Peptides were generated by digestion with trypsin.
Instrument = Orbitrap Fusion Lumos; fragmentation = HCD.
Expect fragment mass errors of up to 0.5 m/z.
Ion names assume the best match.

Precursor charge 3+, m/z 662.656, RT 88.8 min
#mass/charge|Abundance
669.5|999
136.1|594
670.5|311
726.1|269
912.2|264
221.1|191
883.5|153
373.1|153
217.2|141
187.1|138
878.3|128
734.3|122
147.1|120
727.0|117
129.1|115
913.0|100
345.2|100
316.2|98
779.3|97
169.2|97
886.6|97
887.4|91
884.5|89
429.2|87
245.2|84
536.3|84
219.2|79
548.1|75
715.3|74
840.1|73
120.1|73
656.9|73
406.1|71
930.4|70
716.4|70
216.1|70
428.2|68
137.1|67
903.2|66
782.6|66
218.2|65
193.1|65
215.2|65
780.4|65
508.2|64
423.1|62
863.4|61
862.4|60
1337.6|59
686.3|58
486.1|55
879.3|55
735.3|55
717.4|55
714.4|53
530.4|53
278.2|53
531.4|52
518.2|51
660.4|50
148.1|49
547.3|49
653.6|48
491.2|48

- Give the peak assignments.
  147.1 (y1), 278.2 (y2), 406.1 (y3), 779.3 (y6), 878.3 (y7), 547.3 (y9 2+), 1337.6 (y11), 669.5 (y11 2+), 726.1 (y12 2+), 840.1 (y14 2+), 883.5 (y15 2+), 912.2 (y16 2+), 221.1 (b2), 423.1 (b4), 536.3 (b5), 129.1 (y1-H2O), 660.4 (y11-H2O 2+), 193.1 (a2), 508.2 (a5), 656.9 (parent-H2O 3+), 120.1 (imm(F)), 136.1 (imm(Y)), 879.3 (y7 isotope)

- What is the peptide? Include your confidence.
  YGSDIIPFSKVDEEQMK - very high, 99%

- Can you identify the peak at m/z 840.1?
  The peak at m/z 840.1 is y14 2+: the last 14 residues (DIIPFSKVDEEQMK), charge 2+.

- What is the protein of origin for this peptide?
  X-ray repair cross-complementing protein 5 (Xrcc5, P27641), residues 316 to 332.

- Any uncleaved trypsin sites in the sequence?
  The enzyme failed to cut after K10, giving a count of 1.

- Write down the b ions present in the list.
  b2, b4 and b5.